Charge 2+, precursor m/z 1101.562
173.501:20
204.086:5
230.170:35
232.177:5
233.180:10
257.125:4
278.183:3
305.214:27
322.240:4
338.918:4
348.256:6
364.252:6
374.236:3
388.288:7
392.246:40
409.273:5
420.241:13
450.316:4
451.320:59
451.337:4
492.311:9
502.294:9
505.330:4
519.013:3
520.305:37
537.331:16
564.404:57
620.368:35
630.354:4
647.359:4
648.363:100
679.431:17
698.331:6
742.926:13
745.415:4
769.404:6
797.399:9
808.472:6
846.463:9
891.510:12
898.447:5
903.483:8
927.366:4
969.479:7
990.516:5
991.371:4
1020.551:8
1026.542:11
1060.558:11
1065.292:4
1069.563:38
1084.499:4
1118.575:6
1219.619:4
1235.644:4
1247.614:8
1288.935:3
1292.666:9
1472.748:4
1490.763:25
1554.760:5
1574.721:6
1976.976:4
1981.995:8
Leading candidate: (tmtpro)-SQQPTGSQEM(ox)EDLK(tmtpro)
How sure: very strong
Modified residues: a TMTpro tag on the N-terminus, oxidation on M10 and a TMTpro tag on K14; Matched intensity: 68%; Cleavages seen: 13 of 13; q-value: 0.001; Source protein: Golgin A3 (Golga3, D3ZLD5); Position in protein: 1273-1286; Organism: Rattus norvegicus; Order not shown by the fragments: none
Interpreted peaks:
  257.125 internal-QQ
  305.214 cleaved tag
  364.252 a(1)
  392.246 b(1)
  451.320 y(1)
  492.311 a(2)
  502.294 b(2)-H2O
  520.305 b(2)
  564.404 y(2)
  620.368 a(3)
  630.354 b(3)-H2O
  648.363 b(3)
  679.431 y(3)
  745.415 b(4)
  808.472 y(4)
  846.463 b(5)
  891.510 y(5)-CH4SO
  903.483 b(6)
  990.516 b(7)
  1020.551 y(6)-CH4SO
  1069.563 precursor-CH4SO++
  1118.575 b(8)
  1219.619 a(9)
  1235.644 y(8)-CH4SO
  1247.614 b(9)
  1292.666 y(9)-CH4SO
  1490.763 y(11)-CH4SO
  1554.760 y(11)
  1574.721 b(12)-CH4SO

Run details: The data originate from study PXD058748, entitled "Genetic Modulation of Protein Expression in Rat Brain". The sample comes from Rattus norvegicus. Enzyme used for proteolysis: trypsin. Precursors were fragmented using HCD; instrument: Orbitrap Fusion.